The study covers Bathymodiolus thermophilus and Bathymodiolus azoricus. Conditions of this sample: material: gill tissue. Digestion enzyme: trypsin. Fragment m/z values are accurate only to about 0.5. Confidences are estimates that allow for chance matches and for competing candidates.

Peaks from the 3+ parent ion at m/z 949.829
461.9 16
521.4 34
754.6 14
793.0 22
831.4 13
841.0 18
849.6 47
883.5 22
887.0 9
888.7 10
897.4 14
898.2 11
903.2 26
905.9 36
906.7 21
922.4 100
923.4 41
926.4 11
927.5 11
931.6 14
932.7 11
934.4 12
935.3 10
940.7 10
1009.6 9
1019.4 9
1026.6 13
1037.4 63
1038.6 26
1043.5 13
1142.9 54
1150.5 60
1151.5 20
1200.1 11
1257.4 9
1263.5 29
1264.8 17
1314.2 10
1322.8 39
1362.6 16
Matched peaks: y9++ (461.9), b16++ (793.0), b8 (831.4), b17++ (849.6), y18++ (903.2), b18++ (905.9), y9 (922.4), y9 isotope (923.4), b9-H2O (926.4), y10-H2O (1019.4), y10 (1037.4), y10 isotope (1038.6), b10 (1043.5), y23++ (1142.9), y11 (1150.5), y11 isotope (1151.5), y24++ or b24-H2O++ (1200.1), y12 (1263.5), b26++ (1322.8)
Assignment: GFMNNPGLIVGKN[+0.9840]GAIIIDPGSSYQVGK
Posterior probability: 0.80
Could also be: something else (0.20)
Neutral mass: 2846.465 Da